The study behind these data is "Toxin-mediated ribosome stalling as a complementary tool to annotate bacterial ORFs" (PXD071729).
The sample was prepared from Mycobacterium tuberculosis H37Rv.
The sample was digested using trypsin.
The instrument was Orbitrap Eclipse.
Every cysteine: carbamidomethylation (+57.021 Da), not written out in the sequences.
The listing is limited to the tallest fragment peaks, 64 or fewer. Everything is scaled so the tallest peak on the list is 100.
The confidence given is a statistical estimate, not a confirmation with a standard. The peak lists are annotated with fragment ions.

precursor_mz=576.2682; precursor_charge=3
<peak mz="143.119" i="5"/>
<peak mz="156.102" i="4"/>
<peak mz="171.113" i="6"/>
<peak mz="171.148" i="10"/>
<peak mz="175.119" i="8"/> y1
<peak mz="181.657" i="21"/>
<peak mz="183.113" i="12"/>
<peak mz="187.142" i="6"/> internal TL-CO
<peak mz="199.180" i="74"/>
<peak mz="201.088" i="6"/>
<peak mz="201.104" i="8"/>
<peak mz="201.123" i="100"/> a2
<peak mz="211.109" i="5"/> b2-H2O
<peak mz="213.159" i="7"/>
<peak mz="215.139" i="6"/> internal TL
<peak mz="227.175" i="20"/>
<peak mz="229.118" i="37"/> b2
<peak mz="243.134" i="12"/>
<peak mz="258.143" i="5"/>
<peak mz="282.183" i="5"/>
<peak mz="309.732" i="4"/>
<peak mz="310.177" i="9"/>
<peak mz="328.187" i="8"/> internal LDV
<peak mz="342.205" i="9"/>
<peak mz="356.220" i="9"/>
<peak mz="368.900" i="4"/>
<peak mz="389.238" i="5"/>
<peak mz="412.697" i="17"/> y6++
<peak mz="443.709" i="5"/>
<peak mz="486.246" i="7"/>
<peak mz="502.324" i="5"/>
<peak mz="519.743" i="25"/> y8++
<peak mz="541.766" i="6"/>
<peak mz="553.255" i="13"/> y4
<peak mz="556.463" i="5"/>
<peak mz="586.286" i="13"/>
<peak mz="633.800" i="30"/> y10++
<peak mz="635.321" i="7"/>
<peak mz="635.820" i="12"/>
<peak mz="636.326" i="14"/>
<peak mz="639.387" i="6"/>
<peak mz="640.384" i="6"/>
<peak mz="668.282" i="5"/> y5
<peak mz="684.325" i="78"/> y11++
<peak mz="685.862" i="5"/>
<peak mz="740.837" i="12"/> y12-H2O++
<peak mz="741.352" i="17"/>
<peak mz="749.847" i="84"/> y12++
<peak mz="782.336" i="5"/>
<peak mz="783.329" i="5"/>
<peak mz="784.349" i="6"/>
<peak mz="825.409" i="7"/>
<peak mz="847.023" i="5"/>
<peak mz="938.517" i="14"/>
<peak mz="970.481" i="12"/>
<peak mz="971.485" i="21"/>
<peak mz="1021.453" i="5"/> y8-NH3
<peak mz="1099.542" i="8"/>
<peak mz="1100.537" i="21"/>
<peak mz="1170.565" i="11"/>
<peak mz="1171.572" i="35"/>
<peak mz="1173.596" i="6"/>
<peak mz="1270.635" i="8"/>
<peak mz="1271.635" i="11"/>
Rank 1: DLMTLDVDRDCFAR - secure
PTMs: only the fixed ones; Elemental formula: C71H115N21O25S2; Explained intensity: 46%; Source protein: Indole-3-glycerol phosphate synthase (trpC, P9WFX7); Position in protein: 192-205; Protein's organism: Mycobacterium tuberculosis; Precursor neutral mass: 1725.783 Da
Likely also present: LLEVVAESDEHLLEK (3+), giving b2 227.18, b3 356.22, y3 389.24, y4 502.32, y5 639.39, y8 970.48, y10 1170.57